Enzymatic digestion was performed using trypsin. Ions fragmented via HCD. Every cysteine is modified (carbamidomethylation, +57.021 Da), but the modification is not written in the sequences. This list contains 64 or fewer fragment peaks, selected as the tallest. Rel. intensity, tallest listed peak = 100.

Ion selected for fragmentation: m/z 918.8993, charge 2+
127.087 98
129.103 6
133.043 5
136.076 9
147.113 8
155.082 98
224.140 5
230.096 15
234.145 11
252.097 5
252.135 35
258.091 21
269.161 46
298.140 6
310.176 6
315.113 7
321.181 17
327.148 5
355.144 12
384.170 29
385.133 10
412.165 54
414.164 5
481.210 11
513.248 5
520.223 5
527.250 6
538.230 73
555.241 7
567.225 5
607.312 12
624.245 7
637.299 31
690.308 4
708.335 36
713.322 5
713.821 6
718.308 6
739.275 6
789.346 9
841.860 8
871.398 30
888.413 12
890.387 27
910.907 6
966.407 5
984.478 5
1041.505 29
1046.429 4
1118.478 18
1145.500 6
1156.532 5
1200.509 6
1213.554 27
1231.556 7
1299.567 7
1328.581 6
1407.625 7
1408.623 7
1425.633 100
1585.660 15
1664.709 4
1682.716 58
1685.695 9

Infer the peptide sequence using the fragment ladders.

Charge 2+ and m/z 918.8993 put the neutral mass of the precursor at 1835.784 Da.

y series, C-terminal end first, starting from the mass of water plus a proton (19.018):
y1 147.113: +128.095 = K
y2 234.145: +87.032 = S
y3 321.181: +87.036 = S
y4 481.210: +160.029 = C(+57.02)
y5 538.230: +57.020 = G
y6 637.299: +99.069 = V
y7 708.335: +71.036 = A
y8 871.398: +163.063 = Y
y9 984.478: +113.080 = L/I
y10 1041.505: +57.027 = G
y11 1156.532: +115.027 = D
y12 1213.554: +57.022 = G
y13 1328.581: +115.027 = D
y14 1425.633: +97.052 = P
y15 1585.660: +160.027 = C(+57.02)
y16 1682.716: +97.056 = P
From the end of the y ladder to the whole peptide (MH+): 154.08 = a gap that fits G + P (order open)

Beginning at a proton (1.007), read the b ions from the N-terminus:
b2 155.082: +154.075 = a gap that fits G + P (order open)
b3 252.135: +97.053 = P
b4 412.165: +160.030 = C(+57.02)
b6 624.245: +212.080 = a gap that fits D + P (order open)
b? 966.407: +342.162 = a gap that fits R + W (order open)
b? 1200.509: +234.102 = a gap that fits A + Y, or F + S, or H + P (order open)
b? 1299.567: +99.058 = V

From these steps alone: [gap 154.075]PCPDGDGLYAVGCSSK. Leu and Ile weigh the same, so both are written L.

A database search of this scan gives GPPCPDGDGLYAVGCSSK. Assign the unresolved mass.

154.075 Da is GP, whose residues add up to 154.074.
Calculated mass 1835.782 Da; observed 1835.784 Da.

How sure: 0.99
Fragment ions: [(127.09, "a2"), (129.10, "y1-H2O"), (133.04, "imm. C(cam)"), (136.08, "imm. Y"), (147.11, "y1"), (155.08, "b2"), (224.14, "a3"), (230.10, "internal-PC-CO"), (234.15, "y2"), (252.14, "b3"), (258.09, "internal-PC"), (321.18, "y3"), (355.14, "internal-PPC"), (384.17, "a4"), (385.13, "internal-PDGD"), (412.17, "b4"), (481.21, "y4"), (520.22, "y5-H2O"), (538.23, "y5"), (555.24, "internal-PDGDGL"), (567.23, "internal-PPCPD"), (624.25, "b6"), (637.30, "y6"), (708.34, "y7"), (713.32, "y14++"), (713.82, "y14++ isotope"), (841.86, "y16++"), (871.40, "y8"), (890.39, "y17++"), (966.41, "b10"), (984.48, "y9"), (1041.51, "y10"), (1156.53, "y11"), (1200.51, "b12"), (1213.55, "y12"), (1299.57, "b13"), (1328.58, "y13"), (1407.63, "y14-H2O"), (1408.62, "y14-H2O isotope"), (1425.63, "y14"), (1585.66, "y15"), (1664.71, "y16-H2O"), (1682.72, "y16")]